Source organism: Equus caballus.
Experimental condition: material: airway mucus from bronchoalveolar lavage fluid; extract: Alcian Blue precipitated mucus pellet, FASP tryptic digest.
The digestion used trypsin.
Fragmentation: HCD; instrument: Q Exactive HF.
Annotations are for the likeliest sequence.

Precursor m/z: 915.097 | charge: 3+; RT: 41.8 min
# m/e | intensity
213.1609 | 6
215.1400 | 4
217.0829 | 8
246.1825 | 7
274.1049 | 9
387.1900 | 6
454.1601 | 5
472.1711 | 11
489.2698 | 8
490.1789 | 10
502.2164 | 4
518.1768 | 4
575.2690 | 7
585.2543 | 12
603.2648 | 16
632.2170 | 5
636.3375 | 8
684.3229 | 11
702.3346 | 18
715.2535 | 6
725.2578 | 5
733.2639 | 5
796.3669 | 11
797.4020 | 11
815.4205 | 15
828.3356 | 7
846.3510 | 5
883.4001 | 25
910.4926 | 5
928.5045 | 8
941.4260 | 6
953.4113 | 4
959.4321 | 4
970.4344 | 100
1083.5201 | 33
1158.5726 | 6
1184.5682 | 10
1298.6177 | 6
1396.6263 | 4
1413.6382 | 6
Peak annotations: 246.1825 y2 | 489.2698 y4 | 636.3375 y5 | 796.3669 y6 | 883.4001 y7 | 970.4344 y8 | 1083.5201 y9 | 1184.5682 y10 | 1298.6177 y11 | 1413.6382 y12 | 217.0829 b2 | 274.1049 b3 | 490.1789 b5 | 603.2648 b6 | 702.3346 b7 | 815.4205 b8 | 928.5045 b9 | 953.4113 y8-NH3 | 472.1711 b5-H2O | 585.2543 b6-H2O | 684.3229 b7-H2O | 797.4020 b8-H2O | 910.4926 b9-H2O | 575.2690 a6 | 213.1609 internal IV | 215.1400 internal LT | 387.1900 internal GSEI
Ranking:
1. TDGSEIVLLTDGEDNTISSC[Carbamidomethyl]FNEVK [confident, 99%]
Modified residues: carbamidomethylation on C20 | Molecular formula: C114H183N29O47S | Matched intensity: 85% | Measured neutral mass: 2742.269 Da | Order not fixed by the main ion series: T1-D2, S4-E5, T10-E13, N22-E23, V24-K25